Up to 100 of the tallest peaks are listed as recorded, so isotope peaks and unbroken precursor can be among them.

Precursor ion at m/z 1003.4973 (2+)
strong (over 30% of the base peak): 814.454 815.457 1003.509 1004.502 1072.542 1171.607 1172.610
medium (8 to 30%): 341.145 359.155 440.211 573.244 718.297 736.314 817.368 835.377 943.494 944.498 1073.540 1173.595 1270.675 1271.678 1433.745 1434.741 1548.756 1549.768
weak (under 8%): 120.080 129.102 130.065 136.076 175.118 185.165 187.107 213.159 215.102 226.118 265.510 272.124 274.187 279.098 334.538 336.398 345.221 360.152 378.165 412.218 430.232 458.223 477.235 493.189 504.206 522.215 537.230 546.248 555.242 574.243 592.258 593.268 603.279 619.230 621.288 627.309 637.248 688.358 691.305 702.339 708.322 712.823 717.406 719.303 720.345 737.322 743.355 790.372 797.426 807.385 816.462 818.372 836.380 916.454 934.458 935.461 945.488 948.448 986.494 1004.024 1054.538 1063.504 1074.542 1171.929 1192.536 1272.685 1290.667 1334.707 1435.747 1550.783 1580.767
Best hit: DVGSVDYVVEEPPQFAVR - 99%
Mods: none
Elemental formula: C90H136N22O30
Calculated mass: 2004.9793 Da
Matched intensity: 78%
Cleavages seen: 14 of 17
Observed mass: 2004.980 Da
Residues the ladder does not order: D1-V2, P13-F15
Fragment annotation:
- 814.454: y7
- 1171.607: y10
- 815.457: y7 13C
- 1072.542: y9
- 1172.610: y10 13C
- 1270.675: y11
- 943.494: y8
- 1073.540: y9 13C
- 1548.756: y13
- 1549.768: y13 13C
- 1271.678: y11 13C
- 341.145: b4-H2O
- 359.155: b4
- 736.314: b7
- 835.377: b8
- 944.498: y8 13C
- 1433.745: y12
- 440.211: b5-H2O
- 817.368: b8-H2O
- 1434.741: y12 13C
- 718.297: b7-H2O
- 573.244: b6
- 458.223: b5
- 175.118: y1
- 717.406: y6
- 934.458: b9
- 272.124: b3
- 215.102: b2
- 816.462: y7 13C2
- 187.107: a2
- 345.221: y3
- 737.322: b7 13C
- 1272.685: y11 13C2
- 477.235: internal VDYV
- 378.165: internal VDY
- 818.372: b8-H2O 13C
- 836.380: b8 13C
- 1074.542: y9 13C2
- 1435.747: y12 13C2
- 226.118: internal PQ
- 279.098: internal DY
- 1550.783: y13 13C2
- 274.187: y2
- 807.385: a8
- 555.242: b6-H2O
- 1192.536: b11
- 1063.504: b10
- 797.426: y7-NH3
- 120.080: F immonium
- 935.461: b9 13C
- 719.303: b7-H2O 13C
- 1054.538: y9-H2O
- 574.243: b6 13C
- 136.076: Y immonium
- 708.322: a7

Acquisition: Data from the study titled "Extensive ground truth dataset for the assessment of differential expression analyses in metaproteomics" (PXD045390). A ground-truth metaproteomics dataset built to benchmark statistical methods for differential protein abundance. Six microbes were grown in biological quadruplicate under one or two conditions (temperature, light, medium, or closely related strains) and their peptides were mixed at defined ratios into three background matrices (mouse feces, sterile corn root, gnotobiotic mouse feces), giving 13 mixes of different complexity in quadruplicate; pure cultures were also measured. Protein cleavage by trypsin. Fragment spectra were generated by HCD and measured on Orbitrap Exploris 480.